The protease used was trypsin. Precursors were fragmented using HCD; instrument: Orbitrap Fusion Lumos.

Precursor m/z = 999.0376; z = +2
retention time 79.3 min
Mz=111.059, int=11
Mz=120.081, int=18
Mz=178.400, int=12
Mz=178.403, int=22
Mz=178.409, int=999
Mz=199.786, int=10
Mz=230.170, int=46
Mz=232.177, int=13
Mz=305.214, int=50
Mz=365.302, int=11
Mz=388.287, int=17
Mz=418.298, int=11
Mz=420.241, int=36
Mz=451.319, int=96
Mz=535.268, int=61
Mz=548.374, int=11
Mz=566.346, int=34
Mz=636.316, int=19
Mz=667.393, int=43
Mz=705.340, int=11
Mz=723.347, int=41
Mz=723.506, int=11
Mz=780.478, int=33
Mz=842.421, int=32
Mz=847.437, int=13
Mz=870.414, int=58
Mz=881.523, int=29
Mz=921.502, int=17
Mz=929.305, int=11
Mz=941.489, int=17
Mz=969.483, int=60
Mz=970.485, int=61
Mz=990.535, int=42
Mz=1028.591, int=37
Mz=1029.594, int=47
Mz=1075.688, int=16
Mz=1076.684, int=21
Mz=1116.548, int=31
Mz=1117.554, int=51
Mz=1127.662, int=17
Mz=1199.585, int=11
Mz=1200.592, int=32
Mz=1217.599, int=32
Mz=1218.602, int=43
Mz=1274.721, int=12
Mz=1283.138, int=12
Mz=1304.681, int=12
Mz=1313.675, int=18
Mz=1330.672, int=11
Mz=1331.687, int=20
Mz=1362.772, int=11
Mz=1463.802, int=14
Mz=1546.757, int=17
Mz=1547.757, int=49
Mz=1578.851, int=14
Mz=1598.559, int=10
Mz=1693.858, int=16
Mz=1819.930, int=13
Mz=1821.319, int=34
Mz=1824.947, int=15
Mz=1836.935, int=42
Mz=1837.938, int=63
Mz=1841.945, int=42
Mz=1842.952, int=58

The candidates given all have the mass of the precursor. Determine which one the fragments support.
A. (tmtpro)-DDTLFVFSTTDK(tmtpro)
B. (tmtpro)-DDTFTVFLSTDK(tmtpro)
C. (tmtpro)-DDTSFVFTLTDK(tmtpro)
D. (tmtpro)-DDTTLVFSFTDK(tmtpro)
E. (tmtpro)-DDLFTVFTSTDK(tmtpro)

C fits best.

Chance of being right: 99%
What each peak is: y1 = 451.319; y2 = 566.346; y3 = 667.393; y4 = 780.478; y5 = 881.523; y6 = 1028.591; y7 = 1127.662; y8 = 1274.721; b1 = 420.241; b2 = 535.268; b3 = 636.316; b4 = 723.347; b5 = 870.414; b6 = 969.483; b7 = 1116.548; b8 = 1217.599; b9 = 1330.672; b11 = 1546.757; b4-H2O = 705.340; b8-H2O = 1199.585; a5 = 842.421; a6 = 941.489; F immonium = 120.081; intact tag = 305.214; b6 isotope = 970.485; y6 isotope = 1029.594; b8 isotope = 1218.602